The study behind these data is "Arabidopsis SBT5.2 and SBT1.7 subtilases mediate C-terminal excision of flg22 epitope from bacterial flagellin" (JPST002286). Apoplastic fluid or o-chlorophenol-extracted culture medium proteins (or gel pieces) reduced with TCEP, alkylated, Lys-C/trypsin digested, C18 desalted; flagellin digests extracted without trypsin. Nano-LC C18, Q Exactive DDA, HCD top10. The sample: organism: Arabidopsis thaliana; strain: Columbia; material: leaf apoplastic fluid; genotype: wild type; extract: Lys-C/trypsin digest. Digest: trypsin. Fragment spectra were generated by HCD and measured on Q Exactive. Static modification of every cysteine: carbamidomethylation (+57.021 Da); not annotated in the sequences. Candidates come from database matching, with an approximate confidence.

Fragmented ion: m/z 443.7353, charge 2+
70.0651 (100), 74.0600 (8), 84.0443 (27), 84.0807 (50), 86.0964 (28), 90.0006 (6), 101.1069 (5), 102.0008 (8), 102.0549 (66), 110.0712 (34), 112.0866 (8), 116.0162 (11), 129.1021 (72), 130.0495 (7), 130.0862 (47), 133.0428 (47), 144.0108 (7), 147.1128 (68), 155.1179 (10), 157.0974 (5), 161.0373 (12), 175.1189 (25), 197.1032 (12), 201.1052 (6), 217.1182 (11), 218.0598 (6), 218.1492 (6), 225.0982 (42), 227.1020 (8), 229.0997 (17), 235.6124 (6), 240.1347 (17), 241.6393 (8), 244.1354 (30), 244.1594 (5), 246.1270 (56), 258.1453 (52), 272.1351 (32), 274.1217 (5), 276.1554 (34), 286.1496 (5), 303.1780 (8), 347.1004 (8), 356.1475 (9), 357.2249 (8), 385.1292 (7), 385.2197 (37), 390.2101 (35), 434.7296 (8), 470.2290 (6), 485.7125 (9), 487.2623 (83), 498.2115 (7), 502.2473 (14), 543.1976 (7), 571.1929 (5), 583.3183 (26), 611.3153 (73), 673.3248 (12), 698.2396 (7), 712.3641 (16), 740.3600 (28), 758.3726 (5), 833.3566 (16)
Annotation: 70.0651 (imm. P); 84.0443 (imm. E-H2O); 84.0807 (imm. K-NH3); 86.0964 (imm. L/I); 101.1069 (imm. K); 102.0549 (imm. E); 112.0866 (imm. R-NH3); 129.1021 (y1-H2O); 130.0862 (y1-NH3); 147.1128 (y1); 241.6393 (b4²⁺); 258.1453 (y2-H2O); 272.1351 (b2); 276.1554 (y2); 356.1475 (internal PEE); 357.2249 (a3); 385.2197 (b3); 434.7296 (prec-H2O²⁺); 502.2473 (y4); 583.3183 (a5); 611.3153 (b5); 712.3641 (a6); 740.3600 (b6)
Ranking: {"RDIPEEK": "probable, 95%"}
Monoisotopic mass: 885.4556 Da | Intensity explained: 57% | Bonds covered: 5 of 6 | Observed mass: 885.456 Da | Order not shown by the fragments: R1-D2
Apparently also in the isolation window: CLSHCGEPSQR/3 at m/z 444.19, with 175.1189 (y1); 274.1217 (b2); 303.1780 (y2); 390.2101 (y3); 487.2623 (y4); 498.2115 (b4); 673.3248 (y6); 833.3566 (y7)